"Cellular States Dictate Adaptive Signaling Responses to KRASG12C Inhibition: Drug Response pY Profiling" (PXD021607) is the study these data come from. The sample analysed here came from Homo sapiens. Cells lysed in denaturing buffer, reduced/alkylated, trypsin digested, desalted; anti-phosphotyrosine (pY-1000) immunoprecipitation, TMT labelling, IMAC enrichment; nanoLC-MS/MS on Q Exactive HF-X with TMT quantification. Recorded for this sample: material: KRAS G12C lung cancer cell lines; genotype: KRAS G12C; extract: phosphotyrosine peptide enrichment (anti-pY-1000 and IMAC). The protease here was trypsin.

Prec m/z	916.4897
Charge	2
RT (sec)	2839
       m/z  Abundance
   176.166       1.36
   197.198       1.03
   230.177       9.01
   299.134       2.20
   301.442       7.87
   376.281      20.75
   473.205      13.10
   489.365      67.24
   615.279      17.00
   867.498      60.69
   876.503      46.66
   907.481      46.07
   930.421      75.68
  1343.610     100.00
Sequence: [+229.1629]-Y[+79.9663]AALSDQGLDIK[+229.1629]
Certainty: 90%
Calculated monoisotopic mass: 1830.9534 Da
Precursor mass error: +6.2 ppm
Intensity explained: 85%
Bond coverage: 5 of 11
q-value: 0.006
Source protein: Palladin (PALLD, Q8WX93)
Species: Homo sapiens
Measured neutral mass: 1830.965 Da
Residues the ladder does not order: L4-D6, Q7-D10
What each peak is:
376.281: y1
473.205: b1
489.365: y2
615.279: b3
867.498: p-H3PO4²⁺
907.481: p-H2O²⁺
930.421: b6
1343.610: b10